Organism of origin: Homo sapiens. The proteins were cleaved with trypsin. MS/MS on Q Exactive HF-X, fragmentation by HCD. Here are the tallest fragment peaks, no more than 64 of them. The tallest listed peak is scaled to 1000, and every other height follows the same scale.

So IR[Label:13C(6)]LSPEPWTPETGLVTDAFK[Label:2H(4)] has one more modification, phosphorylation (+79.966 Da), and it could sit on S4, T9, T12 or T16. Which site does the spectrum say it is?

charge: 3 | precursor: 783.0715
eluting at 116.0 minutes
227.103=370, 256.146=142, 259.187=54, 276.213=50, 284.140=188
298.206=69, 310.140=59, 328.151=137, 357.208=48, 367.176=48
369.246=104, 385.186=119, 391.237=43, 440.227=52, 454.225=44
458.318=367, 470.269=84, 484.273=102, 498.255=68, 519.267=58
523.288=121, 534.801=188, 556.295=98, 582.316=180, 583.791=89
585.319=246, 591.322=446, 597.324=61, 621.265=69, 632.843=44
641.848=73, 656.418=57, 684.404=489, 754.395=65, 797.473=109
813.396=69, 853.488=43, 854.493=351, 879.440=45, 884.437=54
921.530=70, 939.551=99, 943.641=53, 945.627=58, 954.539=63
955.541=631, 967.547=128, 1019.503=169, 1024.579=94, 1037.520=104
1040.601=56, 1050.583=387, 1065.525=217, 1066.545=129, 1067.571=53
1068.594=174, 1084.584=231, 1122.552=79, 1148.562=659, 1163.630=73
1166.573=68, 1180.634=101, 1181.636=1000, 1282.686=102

Checked against b4 at 556.295, b8 at 1065.525 and y12 at 1282.686: S4 fits, no fit for T9. It is S4, and not T12, that fits y11++ at 591.322, y9 at 955.541 and y11 at 1181.636. Looking at y11++ at 591.322, y9 at 955.541 and y11 at 1181.636, the match is with S4, not with T16. It is on S4, making the peptide IR[Label:13C(6)]LS[Phospho]PEPWTPETGLVTDAFK[Label:2H(4)].

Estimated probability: 99%
Identified fragments: 227.103 int(PE), 256.146 int(PW-CO), 259.187 b2-NH3, 276.213 b2, 284.140 int(PW), 298.206 y2, 310.140 int(TPE-H2O), 328.151 int(TPE), 367.176 int(PWT-H2O), 369.246 y3, 385.186 int(PWT), 391.237 b7-H3PO4++, 440.227 b7++, 458.318 b4-H3PO4, 484.273 y4, 498.255 int(PETGL), 534.801 b9-H3PO4++, 556.295 b4, 582.316 y11-H2O++, 583.791 b9++, 585.319 y5, 591.322 y11++, 597.324 int(PETGLV), 632.843 y12-H2O++, 641.848 y12++, 797.473 y7, 854.493 y8, 879.440 b7, 955.541 y9, 967.547 b8-H3PO4, 1065.525 b8, 1068.594 b9-H3PO4, 1084.584 y10, 1148.562 b9-H2O, 1163.630 y11-H2O, 1166.573 b9, 1181.636 y11, 1282.686 y12